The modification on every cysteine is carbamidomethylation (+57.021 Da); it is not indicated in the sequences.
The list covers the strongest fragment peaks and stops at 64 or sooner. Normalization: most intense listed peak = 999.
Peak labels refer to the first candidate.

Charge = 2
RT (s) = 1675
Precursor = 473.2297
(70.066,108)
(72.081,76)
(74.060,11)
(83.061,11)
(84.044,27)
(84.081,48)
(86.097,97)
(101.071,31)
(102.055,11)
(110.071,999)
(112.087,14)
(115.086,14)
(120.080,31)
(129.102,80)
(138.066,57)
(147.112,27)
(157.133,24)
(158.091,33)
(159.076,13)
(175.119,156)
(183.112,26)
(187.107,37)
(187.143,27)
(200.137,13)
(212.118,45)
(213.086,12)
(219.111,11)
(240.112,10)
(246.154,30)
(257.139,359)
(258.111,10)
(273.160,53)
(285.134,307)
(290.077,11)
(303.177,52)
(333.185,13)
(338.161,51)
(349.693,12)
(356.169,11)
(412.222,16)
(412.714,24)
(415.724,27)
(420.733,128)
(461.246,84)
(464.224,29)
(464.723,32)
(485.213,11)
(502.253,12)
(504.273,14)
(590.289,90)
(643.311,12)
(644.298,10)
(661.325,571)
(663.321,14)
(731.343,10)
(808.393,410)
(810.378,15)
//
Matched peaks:
175.119 y1 +R
246.154 y2 +A
333.185 y3 +S
461.246 y4 +Q
590.289 y5 +E
661.325 y6 +A
808.393 y7 +F
285.134 b2 +HF
356.169 b3 +A
485.213 b4 +E
158.091 y1-NH3
643.311 y6-H2O
644.298 y6-NH3
338.161 b3-H2O
257.139 a2
464.224 prec-H2O^2
159.076 int SA
219.111 int FA
84.044 Imm-E-H2O
101.071 Imm-Q
102.055 Imm-E
110.071 Imm-H
112.087 Imm-R-NH3
120.080 Imm-F
464.723 prec-H2O^2 iso1
Top hit: HFAEQSAR
Confidence in the match: 99%
Modified residues: none; Calculated mass: 944.4464 Da; Mass error: -1.7 ppm; Intensity explained: 75%; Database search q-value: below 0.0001; Species: Amycolatopsis mediterranei

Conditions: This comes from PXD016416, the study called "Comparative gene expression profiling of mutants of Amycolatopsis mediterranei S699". Taxonomy: Amycolatopsis mediterranei S699. Proteolytic enzyme: trypsin. The peptides were measured on Q Exactive.